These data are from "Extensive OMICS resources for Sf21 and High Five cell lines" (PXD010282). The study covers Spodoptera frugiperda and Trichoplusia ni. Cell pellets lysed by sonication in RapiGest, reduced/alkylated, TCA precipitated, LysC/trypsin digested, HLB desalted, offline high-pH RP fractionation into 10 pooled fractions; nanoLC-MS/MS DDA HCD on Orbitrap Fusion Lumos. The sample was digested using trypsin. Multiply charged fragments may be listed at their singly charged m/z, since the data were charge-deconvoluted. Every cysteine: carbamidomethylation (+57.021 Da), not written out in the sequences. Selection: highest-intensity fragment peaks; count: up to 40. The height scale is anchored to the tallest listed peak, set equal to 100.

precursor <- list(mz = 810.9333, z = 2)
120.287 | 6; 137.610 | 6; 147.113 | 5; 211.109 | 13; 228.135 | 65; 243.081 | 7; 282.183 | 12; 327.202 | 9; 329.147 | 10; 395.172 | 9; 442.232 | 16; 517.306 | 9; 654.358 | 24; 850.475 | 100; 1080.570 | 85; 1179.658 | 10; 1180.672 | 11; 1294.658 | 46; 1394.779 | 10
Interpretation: LNVDVTEPVHEQLK [confident]
Modified residues: none | Molecular formula: C71H117N19O24 | Error: +0.1 ppm | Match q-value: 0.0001 | Neutral mass: 1619.852 Da | Order not shown by the fragments: L1-N2, T6-E7, P8-V9, E11-L13
Identified fragments:
* 147.113 = y1
* 517.306 = y4
* 654.358 = y5
* 850.475 = y7
* 1080.570 = y9
* 1179.658 = y10
* 1294.658 = y11
* 228.135 = b2
* 327.202 = b3
* 442.232 = b4
* 211.109 = b2-NH3
* 329.147 = internal NVD